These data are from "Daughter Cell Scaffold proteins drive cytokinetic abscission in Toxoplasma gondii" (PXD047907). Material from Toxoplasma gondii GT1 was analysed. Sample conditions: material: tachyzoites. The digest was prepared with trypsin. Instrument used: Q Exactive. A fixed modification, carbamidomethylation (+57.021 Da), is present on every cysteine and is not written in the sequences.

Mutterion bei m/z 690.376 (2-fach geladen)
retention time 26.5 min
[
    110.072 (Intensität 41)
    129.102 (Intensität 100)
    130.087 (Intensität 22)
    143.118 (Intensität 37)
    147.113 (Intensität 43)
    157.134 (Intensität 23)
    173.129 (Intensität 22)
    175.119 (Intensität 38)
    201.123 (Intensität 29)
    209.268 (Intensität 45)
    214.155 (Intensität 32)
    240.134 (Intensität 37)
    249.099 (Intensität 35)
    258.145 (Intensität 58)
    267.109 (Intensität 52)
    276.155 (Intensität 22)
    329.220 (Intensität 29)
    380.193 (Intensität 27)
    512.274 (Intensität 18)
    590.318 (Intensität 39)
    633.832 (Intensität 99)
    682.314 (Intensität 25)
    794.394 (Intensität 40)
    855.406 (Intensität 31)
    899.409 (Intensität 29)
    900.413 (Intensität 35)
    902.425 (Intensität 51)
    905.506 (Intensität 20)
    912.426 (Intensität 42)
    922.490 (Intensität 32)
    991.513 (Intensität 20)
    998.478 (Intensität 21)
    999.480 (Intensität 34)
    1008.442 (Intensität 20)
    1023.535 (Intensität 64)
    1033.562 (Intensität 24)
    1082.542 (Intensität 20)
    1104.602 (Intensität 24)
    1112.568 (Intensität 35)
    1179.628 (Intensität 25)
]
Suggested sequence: ISGVTKEEFLEK [99%]
PTMs: none; Monoisotopic mass: 1378.7344 Da; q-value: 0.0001; Protein's organism: Toxoplasma gondii; Precursor neutral mass: 1378.737 Da; Order taken from the database: E7-F9
Peak annotations:
[
    110.072 (Intensität 41) (?)
    129.102 (Intensität 100) (y1-H2O)
    130.087 (Intensität 22) (y1-NH3)
    143.118 (Intensität 37) (?)
    147.113 (Intensität 43) (y1)
    157.134 (Intensität 23) (?)
    173.129 (Intensität 22) (a2)
    175.119 (Intensität 38) (?)
    201.123 (Intensität 29) (b2)
    209.268 (Intensität 45) (?)
    214.155 (Intensität 32) (?)
    240.134 (Intensität 37) (b3-H2O)
    249.099 (Intensität 35) (?)
    258.145 (Intensität 58) (b3)
    267.109 (Intensität 52) (?)
    276.155 (Intensität 22) (y2)
    329.220 (Intensität 29) (internal-VTK)
    380.193 (Intensität 27) (?)
    512.274 (Intensität 18) (y8 2+)
    590.318 (Intensität 39) (y10 2+)
    633.832 (Intensität 99) (y11 2+)
    682.314 (Intensität 25) (?)
    794.394 (Intensität 40) (y6)
    855.406 (Intensität 31) (?)
    899.409 (Intensität 29) (?)
    900.413 (Intensität 35) (?)
    902.425 (Intensität 51) (?)
    905.506 (Intensität 20) (?)
    912.426 (Intensität 42) (?)
    922.490 (Intensität 32) (y7)
    991.513 (Intensität 20) (b9)
    998.478 (Intensität 21) (?)
    999.480 (Intensität 34) (?)
    1008.442 (Intensität 20) (?)
    1023.535 (Intensität 64) (y8)
    1033.562 (Intensität 24) (?)
    1082.542 (Intensität 20) (?)
    1104.602 (Intensität 24) (b10)
    1112.568 (Intensität 35) (?)
    1179.628 (Intensität 25) (y10)
]